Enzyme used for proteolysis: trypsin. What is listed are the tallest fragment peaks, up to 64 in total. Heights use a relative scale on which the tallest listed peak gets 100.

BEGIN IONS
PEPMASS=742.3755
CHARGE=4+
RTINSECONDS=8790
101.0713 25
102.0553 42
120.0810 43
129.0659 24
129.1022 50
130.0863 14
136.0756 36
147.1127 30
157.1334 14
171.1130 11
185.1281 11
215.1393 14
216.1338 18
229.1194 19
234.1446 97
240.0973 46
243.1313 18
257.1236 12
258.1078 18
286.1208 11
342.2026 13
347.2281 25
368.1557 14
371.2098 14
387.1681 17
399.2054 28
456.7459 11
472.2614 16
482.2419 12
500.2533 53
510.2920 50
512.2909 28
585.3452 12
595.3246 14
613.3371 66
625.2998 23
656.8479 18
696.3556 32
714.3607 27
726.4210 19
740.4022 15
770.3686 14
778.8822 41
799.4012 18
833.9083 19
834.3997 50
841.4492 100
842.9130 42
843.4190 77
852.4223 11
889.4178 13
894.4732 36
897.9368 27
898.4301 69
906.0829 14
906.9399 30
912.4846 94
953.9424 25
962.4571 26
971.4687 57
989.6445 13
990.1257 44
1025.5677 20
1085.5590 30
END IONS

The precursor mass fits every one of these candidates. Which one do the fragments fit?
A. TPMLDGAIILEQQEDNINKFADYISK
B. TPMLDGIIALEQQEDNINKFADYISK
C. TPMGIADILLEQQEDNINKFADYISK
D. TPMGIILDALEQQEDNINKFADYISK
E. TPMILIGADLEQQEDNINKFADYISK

Option D: TPMGIILDALEQQEDNINKFADYISK. Matched b and y ions stand at 16 for A, 16 for B, 18 for C, 20 for D and 16 for E.

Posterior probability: 98%
What each peak is:
Q immonium 101.07
E immonium 102.06
F immonium 120.08
y1-H2O 129.10
y1-NH3 130.09
Y immonium 136.08
y1 147.11
int. AL-CO 157.13
a2 171.11
int. AL 185.13
int. LE-CO 215.14
y2-H2O 216.13
int. LD 229.12
y2 234.14
int. EQ-H2O 240.10
int. LE 243.13
int. QQ 257.12
int. EQ 258.11
int. PMG 286.12
int. ILD 342.20
y3 347.23
b4 387.17
int. PMGI 399.21
a5 472.26
b5-H2O 482.24
b5 500.25
y4 510.29
int. PMGII 512.29
a6 585.35
b6-H2O 595.32
b6 613.34
y11 2+ 656.85
y6 696.36
y12 2+ 714.36
b7 726.42
y13-NH3 2+ 770.37
y13 2+ 778.88
y14-H2O 2+ 833.91
y14-NH3 2+ 834.40
b8 841.45
y14 2+ 842.91
y7 843.42
b9-H2O 894.47
y15-H2O 2+ 897.94
y15-NH3 2+ 898.43
y15 2+ 906.94
b9 912.48
y16-H2O 2+ 962.46
y16 2+ 971.47
b10 1025.57
y9 1085.56